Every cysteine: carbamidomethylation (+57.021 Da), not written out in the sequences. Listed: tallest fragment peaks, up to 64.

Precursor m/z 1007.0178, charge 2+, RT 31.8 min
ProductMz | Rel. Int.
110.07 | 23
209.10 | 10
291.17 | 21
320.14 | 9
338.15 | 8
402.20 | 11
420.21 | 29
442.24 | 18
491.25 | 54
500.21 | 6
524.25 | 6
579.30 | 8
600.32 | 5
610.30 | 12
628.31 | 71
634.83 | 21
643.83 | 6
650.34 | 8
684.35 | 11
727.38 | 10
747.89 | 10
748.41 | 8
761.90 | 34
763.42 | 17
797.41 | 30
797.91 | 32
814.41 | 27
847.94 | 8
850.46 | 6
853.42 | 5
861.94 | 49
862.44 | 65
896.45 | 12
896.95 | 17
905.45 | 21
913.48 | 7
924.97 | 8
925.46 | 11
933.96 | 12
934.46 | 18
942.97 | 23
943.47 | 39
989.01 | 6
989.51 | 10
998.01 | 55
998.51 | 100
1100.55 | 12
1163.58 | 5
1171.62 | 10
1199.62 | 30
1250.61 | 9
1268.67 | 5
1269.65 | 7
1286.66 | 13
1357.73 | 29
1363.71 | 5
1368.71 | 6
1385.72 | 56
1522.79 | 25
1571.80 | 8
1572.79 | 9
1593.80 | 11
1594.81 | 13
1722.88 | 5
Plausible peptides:
1) RVGEHALSSYVSVHAESGK 0.99
Modified residues: none; Intensity explained: 90%; Bond coverage: 14 of 18; Protein match: Protocadherin alpha-12 (PCDHA12, Q9UN75); Position in protein: 498-516
Annotation:
| m/z | ion |
|---|---|
| 291.17 | y3 |
| 420.21 | y4 |
| 491.25 | y5 |
| 628.31 | y6 |
| 727.38 | y7 |
| 814.41 | y8 |
| 913.48 | y9 |
| 1163.58 | y11 |
| 1250.61 | y12 |
| 1363.71 | y13 |
| 1571.80 | y15 |
| 442.24 | b4 |
| 579.30 | b5 |
| 650.34 | b6 |
| 763.42 | b7 |
| 850.46 | b8 |
| 1100.55 | b10 |
| 1199.62 | b11 |
| 600.32 | b11^2 |
| 1286.66 | b12 |
| 643.83 | b12^2 |
| 1385.72 | b13 |
| 1522.79 | b14 |
| 761.90 | b14^2 |
| 1593.80 | b15 |
| 797.41 | b15^2 |
| 1722.88 | b16 |
| 861.94 | b16^2 |
| 905.45 | b17^2 |
| 933.96 | b18^2 |
| 402.20 | y4-H2O |
| 610.30 | y6-H2O |
| 896.45 | y9-NH3 |
| 1269.65 | b12-NH3 |
| 634.83 | b12-H2O^2 |
| 1368.71 | b13-NH3 |
| 684.35 | b13-H2O^2 |
| 853.42 | b16-NH3^2 |
| 896.95 | b17-NH3^2 |
| 924.97 | b18-H2O^2 |
| 925.46 | b18-NH3^2 |
| 1171.62 | a11 |
| 1357.73 | a13 |
| 998.01 | parent-H2O^2 |
| 998.51 | parent-NH3^2 |
| 209.10 | int. HA |
| 320.14 | int. EHA-H2O |
| 338.15 | int. EHA |
| 110.07 | imm. H |
| 797.91 | b15^2 iso1 |
| 862.44 | b16^2 iso1 |
| 934.46 | b18^2 iso1 |
| 1572.79 | y15 iso1 |
| 1594.81 | b15 iso1 |

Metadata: In terms of species, the sample is from Homo sapiens. The digesting enzyme was trypsin. Peptide fragmentation: HCD.